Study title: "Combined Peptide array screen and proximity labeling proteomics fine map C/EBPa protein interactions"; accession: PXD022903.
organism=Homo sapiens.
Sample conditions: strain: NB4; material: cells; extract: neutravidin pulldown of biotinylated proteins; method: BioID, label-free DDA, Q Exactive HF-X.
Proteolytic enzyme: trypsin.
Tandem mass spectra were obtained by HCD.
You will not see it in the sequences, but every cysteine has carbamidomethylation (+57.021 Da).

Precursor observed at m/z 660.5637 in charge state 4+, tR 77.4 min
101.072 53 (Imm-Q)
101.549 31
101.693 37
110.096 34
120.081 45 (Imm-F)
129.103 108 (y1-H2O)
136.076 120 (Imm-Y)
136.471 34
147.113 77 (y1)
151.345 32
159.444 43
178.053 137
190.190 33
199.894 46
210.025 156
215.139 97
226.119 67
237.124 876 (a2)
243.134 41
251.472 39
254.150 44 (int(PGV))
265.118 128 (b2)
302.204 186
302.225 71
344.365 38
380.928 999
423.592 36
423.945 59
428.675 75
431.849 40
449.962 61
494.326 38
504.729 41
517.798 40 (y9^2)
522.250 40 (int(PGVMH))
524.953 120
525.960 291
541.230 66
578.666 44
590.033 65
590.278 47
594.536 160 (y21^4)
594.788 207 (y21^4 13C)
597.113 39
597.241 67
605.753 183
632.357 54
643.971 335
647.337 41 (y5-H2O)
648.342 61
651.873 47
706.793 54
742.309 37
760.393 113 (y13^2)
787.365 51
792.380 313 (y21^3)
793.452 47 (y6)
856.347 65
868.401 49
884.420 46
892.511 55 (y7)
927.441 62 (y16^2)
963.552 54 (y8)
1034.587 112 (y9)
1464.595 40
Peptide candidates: {"TYPGVMHSSCPQEMAAVKEFLEK": 0.90}
Modified residues: only the fixed ones; Monoisotopic mass: 2638.2230 Da; Precursor error: +1.0 ppm; Share of listed intensity explained: 39%; Cleavages seen: 8 of 22; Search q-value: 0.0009; Protein match: Acyl-protein thioesterase 2 (LYPLA2, O95372); Location: 204-226; Organism: Homo sapiens; Order not fixed by the main ion series: T1-Y2, P3-H7, S8-C10, P11-M14, K18-E22